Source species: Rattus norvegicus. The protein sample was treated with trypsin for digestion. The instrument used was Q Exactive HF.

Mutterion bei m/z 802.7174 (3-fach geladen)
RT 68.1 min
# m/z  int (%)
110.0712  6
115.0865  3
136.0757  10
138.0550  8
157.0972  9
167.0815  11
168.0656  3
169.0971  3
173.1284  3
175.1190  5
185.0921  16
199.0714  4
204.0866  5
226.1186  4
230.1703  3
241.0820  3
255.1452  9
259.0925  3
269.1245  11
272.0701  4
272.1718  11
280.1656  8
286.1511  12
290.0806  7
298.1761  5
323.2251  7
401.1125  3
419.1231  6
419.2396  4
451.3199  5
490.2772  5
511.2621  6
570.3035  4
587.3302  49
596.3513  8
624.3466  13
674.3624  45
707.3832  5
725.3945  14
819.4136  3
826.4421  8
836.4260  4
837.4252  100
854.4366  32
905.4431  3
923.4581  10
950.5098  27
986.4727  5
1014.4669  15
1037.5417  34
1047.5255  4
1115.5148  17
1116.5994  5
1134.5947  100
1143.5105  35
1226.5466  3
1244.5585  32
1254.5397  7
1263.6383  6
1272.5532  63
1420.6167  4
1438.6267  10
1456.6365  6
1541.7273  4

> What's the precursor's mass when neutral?
Using (m/z − 1.00728) × 3, the mass is 2405.130 Da.

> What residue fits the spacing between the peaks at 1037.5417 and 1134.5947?
A difference of 97.0530 is observed; it matches proline (P), residue mass 97.0528.

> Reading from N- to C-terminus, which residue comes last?
Arginine, written R.

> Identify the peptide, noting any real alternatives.
ERPQLTEC(+57.02)EEPSIYSPAFPR
Match confidence: 99%
Other candidates: none

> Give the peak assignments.
Imm-Y 136.0757, int(PS-CO) 157.0972, int(PS-H2O) 167.0815, int(PA) 169.0971, y1 175.1190, int(PS) 185.0921, int(PQ) 226.1186, int(EE-H2O) 241.0820, y2-NH3 255.1452, int(EE) 259.0925, b2-NH3 269.1245, int(EC(+57.02)-H2O) 272.0701, y2 272.1718, int(PSI-H2O) 280.1656, b2 286.1511, int(EC(+57.02)) 290.0806, int(PSI) 298.1761, int(EC(+57.02)E-H2O) 401.1125, int(EC(+57.02)E) 419.1231, y3 419.2396, y4 490.2772, b4 511.2621, y5-NH3 570.3035, y5 587.3302, a5 596.3513, b5 624.3466, y6 674.3624, b6-H2O 707.3832, b6 725.3945, y7-H2O 819.4136, a7 826.4421, b7-H2O 836.4260, y7 837.4252, b7 854.4366, y8 950.5098, a8 986.4727, b8 1014.4669, y9 1037.5417, a9 1115.5148, y10 1134.5947, b9 1143.5105, a10 1244.5585, b10-H2O 1254.5397, y11 1263.6383, b10 1272.5532, b12-H2O 1438.6267, b12 1456.6365

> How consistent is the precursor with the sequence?
Since the calculated m/z is 802.7180, the error works out to -0.7 ppm.

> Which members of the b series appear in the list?
b2, b4, b5, b6, b7, b8, b9, b10 and b12.

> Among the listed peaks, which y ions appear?
y1, y2, y3, y4, y5, y6, y7, y8, y9, y10 and y11.

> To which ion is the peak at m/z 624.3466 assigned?
The identity of the m/z 624.3466 peak is b5: the first 5 residues (ERPQL), charge 1+.